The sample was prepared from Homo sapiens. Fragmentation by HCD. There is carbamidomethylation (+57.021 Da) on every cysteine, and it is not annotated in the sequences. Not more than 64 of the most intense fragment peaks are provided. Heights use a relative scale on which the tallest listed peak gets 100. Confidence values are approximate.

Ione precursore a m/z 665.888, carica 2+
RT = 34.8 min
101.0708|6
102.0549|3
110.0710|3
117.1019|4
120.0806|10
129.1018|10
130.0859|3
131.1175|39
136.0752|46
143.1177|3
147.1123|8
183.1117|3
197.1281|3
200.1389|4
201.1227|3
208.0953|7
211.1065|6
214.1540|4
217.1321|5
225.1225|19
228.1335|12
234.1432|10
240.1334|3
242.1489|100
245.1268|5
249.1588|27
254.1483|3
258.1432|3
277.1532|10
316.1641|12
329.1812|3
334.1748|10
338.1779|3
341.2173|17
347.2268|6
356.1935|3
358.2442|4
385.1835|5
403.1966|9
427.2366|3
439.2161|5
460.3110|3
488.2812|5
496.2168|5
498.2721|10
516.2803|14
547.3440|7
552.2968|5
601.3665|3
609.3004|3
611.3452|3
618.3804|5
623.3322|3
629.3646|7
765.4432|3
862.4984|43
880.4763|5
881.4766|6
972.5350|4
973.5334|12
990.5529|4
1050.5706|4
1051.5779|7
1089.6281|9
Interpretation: LQVQPFASLISK
Match confidence: confident
PTMs: none | Chemical formula: C62H103N15O17 | Theoretical neutral mass: 1329.7656 Da | Share of listed intensity explained: 59% | Protein: NAD-dependent protein deacetylase sirtuin-2 (SIRT2, Q8IXJ6) | Location: 264-275 | Order taken from the database: L1-Q2
Annotated peaks: [(101.0708, "imm. Q"), (120.0806, "imm. F"), (129.1018, "y1-H2O+"), (130.0859, "y1-NH3+"), (147.1123, "y1+"), (183.1117, "internal SL-H2O"), (200.1389, "internal QV-CO"), (201.1227, "internal SL"), (214.1540, "a2+"), (217.1321, "internal PF-CO"), (225.1225, "b2-NH3+"), (228.1335, "internal QV"), (234.1432, "y2+"), (242.1489, "b2+"), (245.1268, "internal PF"), (316.1641, "internal PFA"), (341.2173, "b3+"), (347.2268, "y3+"), (356.1935, "internal QVQ"), (403.1966, "internal PFAS"), (460.3110, "y4+"), (516.2803, "internal PFASL"), (547.3440, "y5+"), (618.3804, "y6+"), (629.3646, "internal PFASLI"), (765.4432, "y7+"), (862.4984, "y8+"), (973.5334, "y9-NH3+"), (990.5529, "y9+"), (1089.6281, "y10+")]